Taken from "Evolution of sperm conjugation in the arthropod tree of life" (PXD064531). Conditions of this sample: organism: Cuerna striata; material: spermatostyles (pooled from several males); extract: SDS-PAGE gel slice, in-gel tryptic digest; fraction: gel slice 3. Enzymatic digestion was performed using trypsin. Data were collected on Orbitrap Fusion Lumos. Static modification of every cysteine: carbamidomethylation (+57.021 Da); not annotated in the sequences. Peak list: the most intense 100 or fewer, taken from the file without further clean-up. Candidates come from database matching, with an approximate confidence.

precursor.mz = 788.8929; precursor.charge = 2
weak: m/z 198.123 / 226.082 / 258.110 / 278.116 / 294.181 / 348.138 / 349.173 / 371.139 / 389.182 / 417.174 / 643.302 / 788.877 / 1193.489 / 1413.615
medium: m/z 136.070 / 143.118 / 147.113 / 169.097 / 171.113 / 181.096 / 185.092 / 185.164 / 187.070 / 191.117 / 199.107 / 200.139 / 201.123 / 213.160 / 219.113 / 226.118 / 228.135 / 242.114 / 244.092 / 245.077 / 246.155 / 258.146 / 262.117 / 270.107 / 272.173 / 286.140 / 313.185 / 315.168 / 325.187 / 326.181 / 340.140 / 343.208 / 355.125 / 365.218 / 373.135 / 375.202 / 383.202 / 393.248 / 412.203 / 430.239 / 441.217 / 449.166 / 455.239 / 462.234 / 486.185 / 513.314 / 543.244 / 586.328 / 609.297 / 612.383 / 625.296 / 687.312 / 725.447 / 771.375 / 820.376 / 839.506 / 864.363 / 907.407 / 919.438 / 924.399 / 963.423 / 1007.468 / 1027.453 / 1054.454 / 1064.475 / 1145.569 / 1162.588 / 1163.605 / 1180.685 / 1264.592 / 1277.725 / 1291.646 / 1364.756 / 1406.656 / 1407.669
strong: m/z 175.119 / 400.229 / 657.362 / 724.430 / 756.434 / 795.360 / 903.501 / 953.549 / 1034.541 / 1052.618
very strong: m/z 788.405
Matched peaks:
- a2, 143.12
- b2, 171.11
- y1, 175.12
- internal VAG, 228.14
- y2, 246.16
- a3, 258.15
- b3, 286.14
- internal AGVS, 315.17
- y3-NH3, 326.18
- y3, 343.21
- internal DEQ-H2O, 355.13
- internal DEQ, 373.14
- internal FVAG, 375.20
- y4, 430.24
- b5, 543.24
- y6, 586.33
- y7, 657.36
- y8, 756.43
- y9, 903.50
- y10, 1034.54
- y11-NH3, 1145.57
- y11, 1162.59
- y12, 1291.65
- y13, 1406.66
- y13 isotope, 1407.67
Peptide matches:
  AVDEQMFVAGVSPAR | 0.99
Molecular formula: C68H109N19O22S
Error: -0.2 ppm
Matched intensity: 33%
Bonds covered: 12 of 14
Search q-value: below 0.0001
Measured neutral mass: 1575.771 Da
Order not shown by the fragments: A1-V2, G10-V11